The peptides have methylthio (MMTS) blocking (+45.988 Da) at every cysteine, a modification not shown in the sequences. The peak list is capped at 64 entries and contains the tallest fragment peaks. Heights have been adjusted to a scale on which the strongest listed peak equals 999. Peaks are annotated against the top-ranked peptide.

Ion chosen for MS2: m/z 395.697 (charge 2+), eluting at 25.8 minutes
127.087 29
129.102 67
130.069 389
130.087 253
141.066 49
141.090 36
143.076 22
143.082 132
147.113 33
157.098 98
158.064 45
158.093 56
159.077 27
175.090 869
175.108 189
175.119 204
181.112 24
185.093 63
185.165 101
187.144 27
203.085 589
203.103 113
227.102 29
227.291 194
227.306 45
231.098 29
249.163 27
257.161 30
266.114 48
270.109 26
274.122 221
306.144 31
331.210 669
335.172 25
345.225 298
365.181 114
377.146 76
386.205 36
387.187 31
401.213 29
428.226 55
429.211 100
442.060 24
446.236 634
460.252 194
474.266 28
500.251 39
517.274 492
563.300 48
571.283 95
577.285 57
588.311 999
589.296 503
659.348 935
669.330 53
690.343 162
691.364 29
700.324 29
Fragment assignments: 175.119 y1, 331.210 y3, 446.236 y4, 517.274 y5, 588.311 y6, 659.348 y7, 203.085 b2, 274.122 b3, 158.093 y1-NH3, 257.161 y2-NH3, 428.226 y4-H2O, 429.211 y4-NH3, 500.251 y5-NH3, 571.283 y6-NH3, 175.090 a2, 387.187 precursor-NH3 2+, 129.102 int GV-CO, 143.082 int AA, 157.098 int GV
Candidate peptides:
1) MAAAN(+0.98)GVR	0.99
Modifications: deamidation on N5
Molecular formula: C31H55N11O11S
Calculated mass: 789.3803 Da
Bonds covered: 6 of 7
Neutral mass: 789.379 Da
Residues whose order the peaks leave open: G6-V7

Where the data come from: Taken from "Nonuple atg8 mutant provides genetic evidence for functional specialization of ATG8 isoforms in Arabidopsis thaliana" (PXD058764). Material from Arabidopsis thaliana was analysed. Sample conditions: strain: Col-0; material: seedlings, 7-day-old; extract: streptavidin pull-down of biotinylated proteins, on-bead trypsin digest. Proteins were proteolysed with trypsin. Instrument = Orbitrap Exploris 480; fragmentation = HCD.